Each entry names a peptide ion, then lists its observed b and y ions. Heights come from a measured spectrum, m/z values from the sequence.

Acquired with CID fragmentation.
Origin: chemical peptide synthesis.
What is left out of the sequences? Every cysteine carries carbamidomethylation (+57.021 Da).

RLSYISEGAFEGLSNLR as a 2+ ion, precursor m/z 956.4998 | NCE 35
468.251 2 y8 2+
489.278 7 y4
503.769 5 y9 2+
520.288 7 b4
602.362 5 y5
633.372 15 b5
655.822 5 b12 2+
659.383 100 y6
712.364 2 b13 2+
720.404 10 b6
755.880 5 b14 2+
788.426 7 y7
812.902 2 b15 2+
821.907 20 y15 2+
849.446 73 b7
869.444 7 b16 2+
878.449 5 y16 2+
906.468 10 b8
935.495 41 y8
977.505 17 b9
1006.532 10 y9
1063.553 95 y10
1124.573 22 b10
1192.596 10 y11
1253.616 98 b11
1279.628 27 y12
1310.638 15 b12
1392.712 12 y13
1423.722 22 b13
1510.754 7 b14
1555.775 7 y14
1624.797 15 b15
1642.807 15 y15
1737.881 15 b16
1755.891 20 y16

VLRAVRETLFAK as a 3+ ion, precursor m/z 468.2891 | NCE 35
147.113 6 y1
185.134 2 b3 2+
218.150 4 y2
348.237 5 b6 2+
365.218 2 y3
369.261 2 b3
412.759 4 b7 2+
432.751 1 y7 2+
440.298 2 b4
517.803 4 y9 2+
519.825 22 b9 2+
539.366 1 b5
579.350 19 y5
593.359 55 b10 2+
628.877 100 b11 2+
708.393 2 y6

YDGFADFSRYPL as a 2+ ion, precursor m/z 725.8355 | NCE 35
229.155 28 y2
279.098 6 b2
336.119 8 b3
391.713 6 y6 2+
392.218 19 y3
483.187 5 b4
530.230 4 b9 2+
548.319 15 y4
554.225 7 b5
586.790 5 y10 2+
611.762 10 b10 2+
635.351 39 y5
644.304 1 y11 2+
660.288 28 b11 2+
669.251 16 b6
782.420 32 y6
816.320 12 b7
897.446 47 y7
903.352 5 b8
968.484 52 y8
1059.453 35 b9
1115.552 4 y9
1172.573 13 y10
1222.516 100 b10
1287.600 2 y11

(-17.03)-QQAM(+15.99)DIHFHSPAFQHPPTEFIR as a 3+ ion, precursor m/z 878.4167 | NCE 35
311.135 3 b3
381.711 3 y6 2+
430.237 15 y7 2+
435.271 4 y3
458.170 3 b4
485.708 3 b8 2+
498.767 7 y8 2+
554.237 4 b9 2+
564.314 2 y4
573.197 10 b5
597.753 1 b10 2+
636.330 4 y10 2+
646.280 2 b11 2+
665.362 2 y5
671.849 3 y11 2+
681.798 5 b12 2+
686.281 2 b6
720.375 22 y12 2+
755.333 9 b13 2+
762.414 17 y6
763.891 16 y13 2+
819.362 13 b14 2+
823.340 16 b7
832.421 22 y14 2+
859.467 100 y7
887.891 2 b15 2+
905.955 18 y15 2+
936.418 2 b16 2+
970.409 7 b8
974.484 28 y16 2+
996.526 14 y8
1031.026 14 y17 2+
1035.468 1 b18 2+
1088.540 6 y18 2+
1099.989 5 b19 2+
1107.468 8 b9
1124.585 4 y9
1173.523 2 b20 2+
1194.500 7 b10
1197.576 1 y20 2+
1230.066 23 b21 2+
1271.653 2 y10
1362.590 2 b12
1439.743 2 y12
1509.658 3 b13
1637.717 6 b14
1774.775 2 b15

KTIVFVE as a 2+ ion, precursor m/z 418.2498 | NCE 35
148.060 33 y1
230.150 2 b2
247.129 29 y2
343.234 8 b3
344.723 12 b6 2+
394.197 26 y3
442.302 35 b4
493.266 10 y4
589.371 37 b5
606.350 2 y5
688.439 100 b6

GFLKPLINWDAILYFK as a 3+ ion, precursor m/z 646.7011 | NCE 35
205.097 6 b2
285.668 3 y4 2+
294.181 18 y2
318.181 10 b3
328.710 1 b6 2+
385.252 4 b7 2+
435.242 2 y7 2+
442.274 12 b8 2+
446.276 8 b4
457.245 60 y3
528.282 48 y8 2+
535.313 15 b9 2+
570.329 99 y4
585.303 24 y9 2+
592.827 28 b10 2+
628.345 23 b11 2+
656.413 15 b6
683.413 51 y5
684.887 40 b12 2+
741.429 24 b13 2+
746.914 12 y12 2+
754.450 73 y6
769.497 59 b7
810.961 22 y13 2+
822.961 27 b14 2+
867.503 100 y14 2+
869.477 93 y7
883.540 58 b8
896.495 17 b15 2+
1055.556 28 y8
1069.619 2 b9
1169.599 6 y9
1255.683 2 b11

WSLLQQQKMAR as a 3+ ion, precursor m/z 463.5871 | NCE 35
175.119 3 y1
246.156 5 y2
253.149 3 y4 2+
274.119 8 b2
317.179 2 y5 2+
377.197 4 y3
381.208 12 y6 2+
387.203 2 b3
445.237 45 y7 2+
500.287 3 b4
501.779 33 y8 2+
505.292 1 y4
506.782 1 b8 2+
558.321 100 y9 2+
572.303 4 b9 2+
601.837 57 y10 2+
607.821 2 b10 2+
628.345 2 b5
633.350 1 y5